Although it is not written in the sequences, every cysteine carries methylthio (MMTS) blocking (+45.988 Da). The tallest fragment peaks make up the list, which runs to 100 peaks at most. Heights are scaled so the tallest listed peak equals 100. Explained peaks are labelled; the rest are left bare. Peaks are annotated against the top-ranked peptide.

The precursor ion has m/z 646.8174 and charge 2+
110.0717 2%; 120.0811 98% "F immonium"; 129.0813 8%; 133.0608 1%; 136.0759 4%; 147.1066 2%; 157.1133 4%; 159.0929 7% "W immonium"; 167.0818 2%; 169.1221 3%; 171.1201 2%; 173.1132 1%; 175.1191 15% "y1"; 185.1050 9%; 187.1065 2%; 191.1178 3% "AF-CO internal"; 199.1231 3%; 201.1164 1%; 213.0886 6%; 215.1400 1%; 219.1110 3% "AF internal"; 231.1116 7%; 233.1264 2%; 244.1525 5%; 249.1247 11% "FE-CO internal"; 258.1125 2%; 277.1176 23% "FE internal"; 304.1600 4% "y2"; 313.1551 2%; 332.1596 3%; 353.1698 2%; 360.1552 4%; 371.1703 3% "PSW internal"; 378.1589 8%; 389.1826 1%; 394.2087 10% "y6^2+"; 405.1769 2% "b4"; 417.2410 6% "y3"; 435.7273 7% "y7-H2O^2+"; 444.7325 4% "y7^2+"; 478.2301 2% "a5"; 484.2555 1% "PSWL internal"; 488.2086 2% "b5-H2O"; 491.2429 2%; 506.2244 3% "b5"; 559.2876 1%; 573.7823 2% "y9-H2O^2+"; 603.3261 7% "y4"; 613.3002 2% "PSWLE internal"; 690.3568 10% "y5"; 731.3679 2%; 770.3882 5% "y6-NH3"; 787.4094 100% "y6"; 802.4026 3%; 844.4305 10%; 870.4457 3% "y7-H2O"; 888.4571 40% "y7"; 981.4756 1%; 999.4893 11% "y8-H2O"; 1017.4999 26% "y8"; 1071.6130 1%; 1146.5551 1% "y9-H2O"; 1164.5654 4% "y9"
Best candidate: GAFETPSWLER
Conf.: near certain, 99%
Molecular formula: C59H85N15O18; Calculated mass: 1291.6197 Da; Cleavages seen: 9 of 10; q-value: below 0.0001

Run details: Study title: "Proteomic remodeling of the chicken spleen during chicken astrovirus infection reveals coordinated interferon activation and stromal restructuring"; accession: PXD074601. Organism of origin: Gallus gallus. Sample details: strain: specific-pathogen-free White Leghorn; material: spleen; time: 4 days post-infection. enzyme=trypsin. Acquisition was done on Q Exactive.